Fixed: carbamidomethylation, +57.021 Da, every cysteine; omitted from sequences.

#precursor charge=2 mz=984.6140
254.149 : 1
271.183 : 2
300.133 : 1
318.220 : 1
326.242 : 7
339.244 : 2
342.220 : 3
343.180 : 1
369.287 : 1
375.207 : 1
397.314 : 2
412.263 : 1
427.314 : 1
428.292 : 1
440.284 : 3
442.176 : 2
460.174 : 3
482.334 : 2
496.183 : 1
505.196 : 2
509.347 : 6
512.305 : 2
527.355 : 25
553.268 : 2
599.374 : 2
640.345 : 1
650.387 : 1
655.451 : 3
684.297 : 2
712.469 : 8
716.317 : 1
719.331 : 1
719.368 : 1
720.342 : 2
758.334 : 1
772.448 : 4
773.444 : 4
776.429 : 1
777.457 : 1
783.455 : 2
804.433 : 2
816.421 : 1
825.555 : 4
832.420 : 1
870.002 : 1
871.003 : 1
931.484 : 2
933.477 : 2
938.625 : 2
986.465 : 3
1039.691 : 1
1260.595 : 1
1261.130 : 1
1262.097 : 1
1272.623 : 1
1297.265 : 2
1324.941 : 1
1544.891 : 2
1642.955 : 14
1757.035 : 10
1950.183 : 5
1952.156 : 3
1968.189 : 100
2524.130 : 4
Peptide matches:
  VLLVGADNFTLLGKPLLGK (prob. 90%)
Mods: none; Calculated mass: 1967.1819 Da; Matched intensity: 61%; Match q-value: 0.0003; Residues whose order the peaks leave open: V1-L3, A6-F9, T10-L11, P15-K19
Peak labels:
1968.189 precursor
527.355 y5
1642.955 y16
712.469 y7
326.242 b3
825.555 y8
772.448 y15++
655.451 y6
482.334 b5
650.387 b7-H2O
870.002 y17-NH3++
1039.691 y10

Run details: This one is from Homo sapiens. The sample: strain: Caco-2; material: cells. The protease used was trypsin. Acquisition instrument: Q Exactive. Peaks come from MaxQuant's processed lists, in which most multiply charged fragments are given as 1+.